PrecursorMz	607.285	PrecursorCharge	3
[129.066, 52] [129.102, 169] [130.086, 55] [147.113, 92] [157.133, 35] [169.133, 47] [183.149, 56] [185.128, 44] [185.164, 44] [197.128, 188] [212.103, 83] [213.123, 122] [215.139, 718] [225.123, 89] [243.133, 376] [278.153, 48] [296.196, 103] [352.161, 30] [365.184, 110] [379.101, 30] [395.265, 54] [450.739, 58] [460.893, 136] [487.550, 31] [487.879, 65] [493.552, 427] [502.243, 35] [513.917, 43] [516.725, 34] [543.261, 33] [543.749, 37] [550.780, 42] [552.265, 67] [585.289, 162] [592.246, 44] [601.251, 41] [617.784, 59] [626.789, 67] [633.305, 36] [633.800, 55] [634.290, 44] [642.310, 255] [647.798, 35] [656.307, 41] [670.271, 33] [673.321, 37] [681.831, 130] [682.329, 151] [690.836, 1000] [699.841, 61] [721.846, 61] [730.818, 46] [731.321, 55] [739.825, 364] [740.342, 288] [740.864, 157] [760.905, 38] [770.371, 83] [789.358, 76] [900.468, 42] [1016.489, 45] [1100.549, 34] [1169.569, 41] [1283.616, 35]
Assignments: 147.113 -> y1 +K, 278.153 -> y2 +M, 365.184 -> y3 +S, 502.243 -> y4 +H, 900.468 -> y7 +ERL, 450.739 -> y7^2, 1100.549 -> y9 +AE, 550.780 -> y9^2, 739.825 -> y12^2 +PNS(+79.97), 493.552 -> y12^3, 789.358 -> y13^2 +V, 243.133 -> b2 +EI, 129.102 -> y1-H2O, 130.086 -> y1-NH3, 1169.569 -> y10-H3PO4, 585.289 -> y10-H3PO4^2, 1283.616 -> y11-H3PO4, 642.310 -> y11-H3PO4^2, 690.836 -> y12-H3PO4^2, 730.818 -> y12-H2O^2, 225.123 -> b2-H2O, 215.139 -> a2, 169.133 -> int. VP-CO, 197.128 -> int. VP, 212.103 -> int. PN, 379.101 -> int. PNS(+79.97), 731.321 -> y12-H2O^2 iso1
Suggested sequence: EIVPNS(+79.97)AEERLHSMK
Confidence: 99%
Alternatives: none
Modified residues: phosphorylation on S6
Intensity explained: 65%
Cleavages seen: 8 of 14
From protein: Alpha-S1-casein (CSN1S1, P02662)
Residues: 125-139
Organism: Bos taurus
Measured neutral mass: 1818.833 Da

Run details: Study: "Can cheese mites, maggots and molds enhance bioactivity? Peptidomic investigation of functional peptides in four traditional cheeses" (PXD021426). Organisms in this study: Bos taurus and Ovis aries. Digest: trypsin. Source instrument: Q Exactive.